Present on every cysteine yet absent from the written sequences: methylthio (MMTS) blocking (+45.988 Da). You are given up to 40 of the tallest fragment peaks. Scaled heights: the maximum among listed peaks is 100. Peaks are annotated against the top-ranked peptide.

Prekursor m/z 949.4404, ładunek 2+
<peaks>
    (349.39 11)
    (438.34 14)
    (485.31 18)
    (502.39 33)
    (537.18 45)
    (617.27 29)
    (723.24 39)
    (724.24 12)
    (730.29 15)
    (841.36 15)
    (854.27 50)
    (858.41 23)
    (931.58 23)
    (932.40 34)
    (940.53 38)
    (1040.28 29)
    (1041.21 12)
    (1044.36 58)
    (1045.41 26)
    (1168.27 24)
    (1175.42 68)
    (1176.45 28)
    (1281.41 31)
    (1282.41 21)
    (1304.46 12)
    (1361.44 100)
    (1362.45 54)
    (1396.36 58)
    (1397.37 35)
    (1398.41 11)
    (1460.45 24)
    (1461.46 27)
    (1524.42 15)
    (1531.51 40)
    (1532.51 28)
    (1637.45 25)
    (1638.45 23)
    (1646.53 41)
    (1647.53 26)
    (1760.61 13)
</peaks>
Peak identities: 485.31 [y8-H2O^2+ or y4-NH3], 502.39 [y4], 537.18 [b5], 617.27 [y5], 723.24 [b7], 724.24 [b7 isotope], 730.29 [y6], 841.36 [y7-NH3], 854.27 [b8], 858.41 [y7], 940.53 [prec-H2O^2+], 1040.28 [b10], 1041.21 [b10 isotope], 1044.36 [y9], 1045.41 [y9 isotope], 1168.27 [b11], 1175.42 [y10], 1176.45 [y10 isotope], 1281.41 [b12], 1282.41 [b12 isotope], 1304.46 [y11], 1361.44 [y12], 1362.45 [y12 isotope], 1396.36 [b13], 1397.37 [b13 isotope], 1460.45 [y13], 1461.46 [y13 isotope], 1524.42 [b14], 1531.51 [y14], 1532.51 [y14 isotope], 1637.45 [b15], 1638.45 [b15 isotope], 1646.53 [y15], 1647.53 [y15 isotope], 1760.61 [y16]
What it could be:
1) HNDAVGEMGEQIDQLNK, probability 0.99
Mods: none
Calculated monoisotopic mass: 1896.8636 Da
Precursor error: +1.4 ppm
Explained intensity: 92%
Order not fixed by the main ion series: G9-E10, N16-K17

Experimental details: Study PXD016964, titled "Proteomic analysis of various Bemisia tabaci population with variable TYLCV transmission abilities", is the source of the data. The biological material was derived from Bemisia tabaci. The digest was prepared with trypsin. Measurements were performed with LTQ Orbitrap Velos as the instrument. Low-resolution MS/MS; allow 0.5 m/z on fragment masses.